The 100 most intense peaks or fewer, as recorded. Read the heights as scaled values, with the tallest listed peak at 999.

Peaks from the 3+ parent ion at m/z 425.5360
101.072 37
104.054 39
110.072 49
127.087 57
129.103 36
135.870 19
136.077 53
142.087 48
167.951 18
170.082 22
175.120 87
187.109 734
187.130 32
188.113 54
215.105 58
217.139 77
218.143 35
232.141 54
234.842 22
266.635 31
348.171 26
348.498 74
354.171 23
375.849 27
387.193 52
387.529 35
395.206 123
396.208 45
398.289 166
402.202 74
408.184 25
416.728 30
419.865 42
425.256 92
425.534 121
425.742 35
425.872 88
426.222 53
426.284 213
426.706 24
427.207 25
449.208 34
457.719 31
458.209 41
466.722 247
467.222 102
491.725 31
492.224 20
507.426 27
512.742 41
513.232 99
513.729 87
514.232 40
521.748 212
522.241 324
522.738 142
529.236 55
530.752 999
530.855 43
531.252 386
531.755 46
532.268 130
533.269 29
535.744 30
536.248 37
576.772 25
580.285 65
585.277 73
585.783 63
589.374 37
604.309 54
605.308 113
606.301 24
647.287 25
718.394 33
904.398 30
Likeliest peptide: DVQERDHYGR
P(correct): 0.99
Also possible: -
Modifications: none | Chemical formula: C52H79N19O19 | Theoretical neutral mass: 1273.5800 Da | Error: +4.9 ppm | Intensity explained: 72% | Bonds covered: 9 of 9 | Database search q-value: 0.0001 | Residues whose order the peaks leave open: none
Annotated peaks: y1 +R at 175.120, y2 +G at 232.141, y3 +Y at 395.206, y4 +H at 532.268, y4++ at 266.635, y5 +D at 647.287, y6++ +R at 402.202, y7++ +E at 466.722, y8++ +Q at 530.752, y8+++ at 354.171, y9++ +V at 580.285, y9+++ at 387.193, b2 +DV at 215.105, b8++ at 522.241, y7-H2O++ at 457.719, y7-NH3++ at 458.209, y8-H2O++ at 521.748, b8-H2O++ at 513.232, a2 at 187.109, precursor-NH3+++ at 419.865, precursor+++ at 425.534, internal-QERD at 529.236, Q immonium at 101.072, H immonium at 110.072, Y immonium at 136.077, a2 iso1 at 188.113, y9+++ iso1 at 387.529, y3 iso1 at 396.208, precursor+++ iso1 at 425.872, y7++ iso1 at 467.222, b8-H2O++ iso1 at 513.729, b8-H2O++ iso2 at 514.232, b8++ iso1 at 522.738, y8++ iso1 at 531.252, y8++ iso2 at 531.755, y4 iso1 at 533.269

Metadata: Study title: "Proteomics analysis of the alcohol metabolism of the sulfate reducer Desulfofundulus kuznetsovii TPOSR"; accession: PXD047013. Sample organism: Desulfofundulus sp. TPOSR. The sample: strain: TPOSR (DSM 110707); genome: GCF_011393055.1; material: cells; treatment: lactate (20 mM) as electron donor; time: mid-exponential phase. The sample was digested using trypsin. Spectra were recorded on Orbitrap Exploris 480 using HCD fragmentation.